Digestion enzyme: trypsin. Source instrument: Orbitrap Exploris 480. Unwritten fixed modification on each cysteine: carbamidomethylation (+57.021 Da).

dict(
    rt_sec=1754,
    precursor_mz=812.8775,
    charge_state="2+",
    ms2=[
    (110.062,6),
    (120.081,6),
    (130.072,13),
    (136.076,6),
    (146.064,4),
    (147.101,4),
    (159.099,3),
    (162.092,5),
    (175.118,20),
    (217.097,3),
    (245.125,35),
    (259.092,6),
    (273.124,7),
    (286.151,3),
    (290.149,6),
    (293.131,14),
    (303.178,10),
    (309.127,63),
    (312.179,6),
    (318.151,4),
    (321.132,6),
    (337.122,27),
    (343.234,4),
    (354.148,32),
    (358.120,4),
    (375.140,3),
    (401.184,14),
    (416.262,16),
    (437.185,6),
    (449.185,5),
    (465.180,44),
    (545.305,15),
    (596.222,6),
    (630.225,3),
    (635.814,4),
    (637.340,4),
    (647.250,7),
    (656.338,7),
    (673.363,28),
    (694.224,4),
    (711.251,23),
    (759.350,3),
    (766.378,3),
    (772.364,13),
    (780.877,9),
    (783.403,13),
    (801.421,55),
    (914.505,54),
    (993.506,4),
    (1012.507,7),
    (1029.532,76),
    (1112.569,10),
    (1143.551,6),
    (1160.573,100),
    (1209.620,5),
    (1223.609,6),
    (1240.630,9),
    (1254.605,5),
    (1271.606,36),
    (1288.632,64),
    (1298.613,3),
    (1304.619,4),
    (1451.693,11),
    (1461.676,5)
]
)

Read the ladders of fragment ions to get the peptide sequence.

The precursor has m/z 812.8775 and charge 2+, which gives a neutral mass of 1623.740 Da.

y ladder (C-terminus first), start = water + proton (19.018):
y1 175.118: +156.100 = R
y2 303.178: +128.060 = Q
y3 416.262: +113.084 = L/I
y4 545.305: +129.043 = E
y5 673.363: +128.058 = Q
y6 801.421: +128.058 = Q
y7 914.505: +113.084 = L/I
y8 1029.532: +115.027 = D
y9 1160.573: +131.041 = M
y10 1288.632: +128.059 = Q
y11 1451.693: +163.061 = Y
Remaining mass between the last y ion and MH+: 173.05 = M(+15.99) with the terminal +26.02

Beginning at a proton (1.007), read the b ions from the N-terminus:
b 337.122: +336.115 = an open gap
b 465.180: +128.058 = Q
b 596.222: +131.042 = M
b 711.251: +115.029 = D

Matched peptide: [+26.0157]-M[+15.9949]YQMDIQQELQR. Calculated mass: 1623.739 Da. The mass differences alone cannot distinguish L from I.

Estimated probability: 0.90
Peak identities: 175.118 = y1, 303.178 = y2, 416.262 = y3, 545.305 = y4, 673.363 = y5, 801.421 = y6, 914.505 = y7, 1029.532 = y8, 1160.573 = y9, 1288.632 = y10, 1451.693 = y11, 337.122 = b2, 465.180 = b3, 596.222 = b4, 711.251 = b5, 286.151 = y2-NH3, 656.338 = y5-NH3, 1012.507 = y8-NH3, 1143.551 = y9-NH3, 1271.606 = y10-NH3, 635.814 = y10-H2O^2+, 273.124 = b2-CH4SO, 401.184 = b3-CH4SO, 647.250 = b5-CH4SO, 694.224 = b5-NH3, 146.064 = a1, 309.127 = a2, 437.185 = a3, 780.877 = precursor-CH4SO^2+, 136.076 = imm Y